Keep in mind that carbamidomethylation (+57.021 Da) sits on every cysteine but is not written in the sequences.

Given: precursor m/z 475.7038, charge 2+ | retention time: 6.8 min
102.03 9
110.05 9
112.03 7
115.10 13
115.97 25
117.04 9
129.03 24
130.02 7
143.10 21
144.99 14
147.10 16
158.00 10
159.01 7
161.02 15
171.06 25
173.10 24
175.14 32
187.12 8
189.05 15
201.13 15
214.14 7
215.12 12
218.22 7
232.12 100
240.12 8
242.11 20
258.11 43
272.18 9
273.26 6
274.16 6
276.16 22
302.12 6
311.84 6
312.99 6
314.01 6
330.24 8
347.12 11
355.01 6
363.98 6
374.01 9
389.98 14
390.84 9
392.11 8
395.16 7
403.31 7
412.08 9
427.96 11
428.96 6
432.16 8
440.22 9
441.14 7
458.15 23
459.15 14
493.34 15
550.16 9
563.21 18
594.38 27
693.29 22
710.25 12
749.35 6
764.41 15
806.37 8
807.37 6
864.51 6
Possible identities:
1. SGGGECEVR	0.90
Elemental formula: C35H59N13O16S; Calculated monoisotopic mass: 949.3923 Da; Residues whose order the peaks leave open: G4-E5
Peak annotations:
175.14: y1
274.16: y2
403.31: y3
563.21: y4
749.35: y6
806.37: y7
432.16: y8++
144.99: b2
158.00: y1-NH3

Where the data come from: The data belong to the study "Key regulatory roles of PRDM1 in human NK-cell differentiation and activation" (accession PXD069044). The sample was prepared from Homo sapiens. Experimental condition: material: primary NK cells; treatment: feeder cell co-culture; time: 28 days. Digestion: trypsin. Recorded with HCD fragmentation (instrument: Orbitrap Fusion Lumos). Fragment tolerance: 0.5 m/z.